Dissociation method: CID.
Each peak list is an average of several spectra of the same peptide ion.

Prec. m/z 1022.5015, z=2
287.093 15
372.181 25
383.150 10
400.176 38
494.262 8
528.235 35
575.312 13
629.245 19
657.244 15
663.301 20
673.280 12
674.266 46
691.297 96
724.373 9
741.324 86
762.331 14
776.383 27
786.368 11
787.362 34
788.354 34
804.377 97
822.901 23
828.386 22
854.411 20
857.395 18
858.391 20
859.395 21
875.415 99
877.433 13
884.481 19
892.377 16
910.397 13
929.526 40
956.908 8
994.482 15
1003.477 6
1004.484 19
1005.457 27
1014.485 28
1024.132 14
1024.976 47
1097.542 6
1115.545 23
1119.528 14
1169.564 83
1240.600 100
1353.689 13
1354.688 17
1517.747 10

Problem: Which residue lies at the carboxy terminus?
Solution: R, that is, arginine.

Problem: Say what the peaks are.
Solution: 1240.60 -> y11 | 875.42 -> b8 | 804.38 -> b7 | 691.30 -> b6 | 741.32 -> y6 | 1169.56 -> y10 | 674.27 -> b6-NH3 | 400.18 -> b4 | 528.24 -> b5 | 788.35 -> b7-NH3+i | 787.36 -> b7-NH3 | 1005.46 -> b9-NH3 | 776.38 -> a7 | 372.18 -> a4 | 822.90 -> y14^2 | 859.40 -> b8-NH3+i | 854.41 -> y7 | 663.30 -> a6 | 858.39 -> b8-NH3 | 1004.48 -> b9-H2O | 857.40 -> b8-H2O | 1354.69 -> y12+i | 287.09 -> b3 | 1119.53 -> b10 | 1353.69 -> y12 | 673.28 -> b6-H2O | 786.37 -> b7-H2O | 383.15 -> b4-NH3 | 494.26 -> y4

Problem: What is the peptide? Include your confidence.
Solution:
1. DNGIQYIAFPAISC[Carbamidomethyl]GVYR (99%)